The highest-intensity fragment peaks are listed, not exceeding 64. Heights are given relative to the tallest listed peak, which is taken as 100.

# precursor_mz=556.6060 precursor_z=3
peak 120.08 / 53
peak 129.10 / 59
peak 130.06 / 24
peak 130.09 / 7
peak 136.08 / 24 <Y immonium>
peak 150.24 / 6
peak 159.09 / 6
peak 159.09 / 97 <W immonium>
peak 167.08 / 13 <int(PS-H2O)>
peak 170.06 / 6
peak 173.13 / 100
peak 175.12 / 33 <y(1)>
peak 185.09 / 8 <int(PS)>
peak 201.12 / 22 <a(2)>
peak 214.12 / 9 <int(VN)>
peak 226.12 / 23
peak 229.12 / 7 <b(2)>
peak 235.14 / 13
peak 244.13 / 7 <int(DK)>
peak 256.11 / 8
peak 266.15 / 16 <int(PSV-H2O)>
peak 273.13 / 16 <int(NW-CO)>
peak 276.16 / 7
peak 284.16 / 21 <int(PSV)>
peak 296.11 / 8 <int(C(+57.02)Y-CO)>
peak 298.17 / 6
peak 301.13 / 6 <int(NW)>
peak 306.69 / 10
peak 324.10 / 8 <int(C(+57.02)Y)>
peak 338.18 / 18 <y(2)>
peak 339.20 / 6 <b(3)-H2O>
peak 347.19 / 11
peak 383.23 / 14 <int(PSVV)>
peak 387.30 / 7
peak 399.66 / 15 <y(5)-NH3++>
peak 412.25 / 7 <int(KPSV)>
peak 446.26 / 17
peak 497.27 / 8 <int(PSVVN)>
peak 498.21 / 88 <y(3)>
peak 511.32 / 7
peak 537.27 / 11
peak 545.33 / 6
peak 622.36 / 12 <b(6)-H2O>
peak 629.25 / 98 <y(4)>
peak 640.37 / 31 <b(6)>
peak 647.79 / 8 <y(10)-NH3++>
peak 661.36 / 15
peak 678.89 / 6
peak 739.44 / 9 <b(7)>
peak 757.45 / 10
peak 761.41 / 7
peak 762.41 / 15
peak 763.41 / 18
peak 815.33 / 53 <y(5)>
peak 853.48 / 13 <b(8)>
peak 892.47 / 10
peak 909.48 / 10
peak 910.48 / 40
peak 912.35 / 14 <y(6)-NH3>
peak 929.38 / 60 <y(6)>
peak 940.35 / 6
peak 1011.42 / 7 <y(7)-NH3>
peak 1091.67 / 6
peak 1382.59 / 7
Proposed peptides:
#1 LDKPSVVNWMC(+57.02)YR (very strong)
Elemental formula: C74H114N20O20S2 | Mass error: +0.1 ppm | Intensity explained: 58% | Backbone bonds with an ion: 8 of 12

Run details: The proteins had been digested by trypsin. The instrument was Q Exactive.